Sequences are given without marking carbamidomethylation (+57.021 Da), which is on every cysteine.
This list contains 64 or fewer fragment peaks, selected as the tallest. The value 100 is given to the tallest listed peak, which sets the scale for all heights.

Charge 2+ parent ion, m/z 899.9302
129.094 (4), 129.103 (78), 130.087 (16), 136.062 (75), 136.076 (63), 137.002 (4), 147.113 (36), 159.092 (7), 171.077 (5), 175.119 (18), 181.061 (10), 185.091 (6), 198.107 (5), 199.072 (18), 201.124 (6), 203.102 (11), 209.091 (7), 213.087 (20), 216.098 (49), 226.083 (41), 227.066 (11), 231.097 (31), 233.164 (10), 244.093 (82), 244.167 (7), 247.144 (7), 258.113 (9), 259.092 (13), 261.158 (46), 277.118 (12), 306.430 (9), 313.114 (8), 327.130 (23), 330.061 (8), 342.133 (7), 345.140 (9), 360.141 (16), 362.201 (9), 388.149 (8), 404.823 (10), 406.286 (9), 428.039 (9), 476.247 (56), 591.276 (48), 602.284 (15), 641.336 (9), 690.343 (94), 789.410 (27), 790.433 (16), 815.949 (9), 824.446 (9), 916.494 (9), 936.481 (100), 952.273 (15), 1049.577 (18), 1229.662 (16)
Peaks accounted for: {"147.11": "y1 +K", "261.16": "y2 +N", "362.20": "y3 +T", "476.25": "y4 +N", "591.28": "y5 +D", "690.34": "y6 +V", "789.41": "y7 +V", "936.48": "y8 +F", "1049.58": "y9 +L", "244.09": "b2 +NE", "345.14": "b3 +T", "129.10": "y1-H2O", "130.09": "y1-NH3", "226.08": "b2-H2O", "227.07": "b2-NH3", "327.13": "b3-H2O", "216.10": "a2", "203.10": "int(ET-CO)", "213.09": "int(ET-H2O)", "231.10": "int(ET)", "247.14": "int(FV)", "259.09": "int(EE)", "277.12": "int(EF)", "342.13": "int(ETE-H2O)", "360.14": "int(ETE)"}
Likeliest peptide: NETEEFLFVVDNTNK
Conf.: 99%
Theoretical neutral mass: 1797.8421 Da
Precursor error: +2.1 ppm
Intensity explained: 68%

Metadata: Sample details: organism: Bacillus sp. For digestion, trypsin was used.